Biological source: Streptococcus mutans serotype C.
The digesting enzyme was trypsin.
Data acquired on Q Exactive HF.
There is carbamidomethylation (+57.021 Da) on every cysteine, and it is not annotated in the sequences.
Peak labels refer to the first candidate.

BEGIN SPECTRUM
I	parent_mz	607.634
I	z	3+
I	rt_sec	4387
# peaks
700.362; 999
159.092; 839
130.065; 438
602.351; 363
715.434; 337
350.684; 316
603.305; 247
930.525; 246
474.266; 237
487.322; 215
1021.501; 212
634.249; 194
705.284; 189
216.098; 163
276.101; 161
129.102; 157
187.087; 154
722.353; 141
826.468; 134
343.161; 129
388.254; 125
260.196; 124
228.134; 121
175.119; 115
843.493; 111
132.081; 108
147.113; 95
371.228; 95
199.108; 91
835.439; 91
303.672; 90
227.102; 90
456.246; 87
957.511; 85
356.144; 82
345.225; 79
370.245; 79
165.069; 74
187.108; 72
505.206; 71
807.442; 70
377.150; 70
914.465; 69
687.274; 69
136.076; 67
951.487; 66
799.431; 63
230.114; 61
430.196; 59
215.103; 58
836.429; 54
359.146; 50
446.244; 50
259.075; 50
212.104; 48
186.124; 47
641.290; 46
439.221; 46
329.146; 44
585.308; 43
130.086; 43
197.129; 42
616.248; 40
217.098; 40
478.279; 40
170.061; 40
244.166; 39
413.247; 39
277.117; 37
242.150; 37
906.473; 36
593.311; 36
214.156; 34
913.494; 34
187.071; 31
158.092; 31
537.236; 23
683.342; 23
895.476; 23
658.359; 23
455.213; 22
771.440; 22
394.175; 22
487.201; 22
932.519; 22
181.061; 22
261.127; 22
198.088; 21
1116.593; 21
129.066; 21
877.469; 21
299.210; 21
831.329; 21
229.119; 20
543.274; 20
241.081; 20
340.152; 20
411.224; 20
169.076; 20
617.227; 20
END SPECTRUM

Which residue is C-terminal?
Lysine, symbol K.

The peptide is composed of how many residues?
15 residues.

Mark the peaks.
147.11 y(1) +K, 260.20 y(2) +L, 388.25 y(3) +Q, 487.32 y(4) +V, 244.17 y(4)²⁺, 602.35 y(5) +D, 715.43 y(6) +I, 843.49 y(7) +Q, 930.53 y(8) +S, 1116.59 y(9) +W, 276.10 b(2) +M[Oxidation]Q, 377.15 b(3) +T, 505.21 b(4) +Q, 634.25 b(5) +E, 705.28 b(6) +A, 129.10 y(1)-H2O, 130.09 y(1)-NH3, 370.25 y(3)-H2O, 371.23 y(3)-NH3, 826.47 y(7)-NH3, 413.25 y(7)-H2O²⁺, 913.49 y(8)-NH3, 212.10 b(2)-CH4SO, 259.08 b(2)-NH3, 487.20 b(4)-H2O, 617.23 b(5)-NH3, 641.29 b(6)-CH4SO, 687.27 b(6)-H2O, 329.15 int. QEA, 343.16 int. DVQ, 430.20 int. TQEA, 456.25 int. QIDV, 159.09 imm. W

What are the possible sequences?
M[Oxidation]QTQEAWSQIDVQLK, probability 99%

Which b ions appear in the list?
b2, b3, b4, b5 and b6.

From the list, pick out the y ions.
y1, y2, y3, y4, y5, y6, y7, y8 and y9.

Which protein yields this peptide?
LemA family protein (lemA, Q93D94), residues 29 to 43.

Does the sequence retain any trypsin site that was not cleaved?
No.